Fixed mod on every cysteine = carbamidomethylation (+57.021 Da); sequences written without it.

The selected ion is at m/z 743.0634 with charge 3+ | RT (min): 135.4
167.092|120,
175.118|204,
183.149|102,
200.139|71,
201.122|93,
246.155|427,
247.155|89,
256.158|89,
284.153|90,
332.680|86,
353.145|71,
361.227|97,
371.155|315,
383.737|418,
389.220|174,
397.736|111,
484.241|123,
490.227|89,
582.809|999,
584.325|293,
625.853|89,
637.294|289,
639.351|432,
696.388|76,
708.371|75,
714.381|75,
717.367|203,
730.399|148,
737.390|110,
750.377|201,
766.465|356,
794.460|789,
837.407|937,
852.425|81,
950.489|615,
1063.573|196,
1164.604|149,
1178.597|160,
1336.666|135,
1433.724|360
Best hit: RGQK(glut)PLPGTDIISLFEDAR
Certainty: likely, 75%
Other possibilities: none of these [unlikely, 25%]
Observed mass: 2226.168 Da
Peak assignments:
- 175.118: y1
- 201.122: internal IS
- 246.155: y2
- 284.153: b4-NH3 2+
- 332.680: b5-NH3 2+
- 371.155: internal PGTD
- 389.220: b6-NH3 2+
- 397.736: b6 2+
- 484.241: internal PGTDI
- 490.227: y4
- 582.809: b10 2+
- 584.325: b4
- 637.294: y5
- 639.351: b11 2+
- 708.371: y13-H2O 2+
- 717.367: y13 2+
- 730.399: b13-H2O 2+
- 737.390: parent-NH3 3+
- 750.377: y6
- 794.460: b6
- 837.407: y7
- 950.489: y8
- 1063.573: y9
- 1164.604: b10
- 1178.597: y10
- 1336.666: y12
- 1433.724: y13

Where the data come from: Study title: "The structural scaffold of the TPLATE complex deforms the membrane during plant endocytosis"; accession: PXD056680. The sample was sourced from Arabidopsis thaliana. Digestion protease: trypsin.